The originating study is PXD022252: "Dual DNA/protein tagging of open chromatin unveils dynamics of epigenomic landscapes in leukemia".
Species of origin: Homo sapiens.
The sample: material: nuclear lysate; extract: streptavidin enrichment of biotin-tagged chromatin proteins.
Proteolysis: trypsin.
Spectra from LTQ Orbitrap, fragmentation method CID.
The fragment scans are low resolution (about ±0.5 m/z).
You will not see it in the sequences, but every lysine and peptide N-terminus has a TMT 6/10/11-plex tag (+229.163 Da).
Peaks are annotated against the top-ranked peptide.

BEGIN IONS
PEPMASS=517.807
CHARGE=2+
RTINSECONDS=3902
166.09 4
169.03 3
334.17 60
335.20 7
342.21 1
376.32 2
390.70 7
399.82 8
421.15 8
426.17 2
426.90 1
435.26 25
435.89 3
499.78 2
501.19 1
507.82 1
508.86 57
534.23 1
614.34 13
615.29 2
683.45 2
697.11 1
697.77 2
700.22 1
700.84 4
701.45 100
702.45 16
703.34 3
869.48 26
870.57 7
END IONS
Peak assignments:
166.09 y1 +F
334.17 y3 +PA
421.15 y4 +S
614.34 b4
701.45 b5 +S
869.48 b7 +PA
683.45 b5-H2O
508.86 parent-H2O++
615.29 b4 isotope
702.45 b5 isotope
870.57 b7 isotope
Best candidate: LGTLSPAF, probability 0.99
Modifications: only the fixed ones
Calculated monoisotopic mass: 1033.6011 Da
Matched intensity: 80%
From protein: Staphylococcal nuclease domain-containing protein 1 (SND1, Q7KZF4)
Observed mass: 1033.599 Da
Stretches of unproven order: L1-L4, P6-A7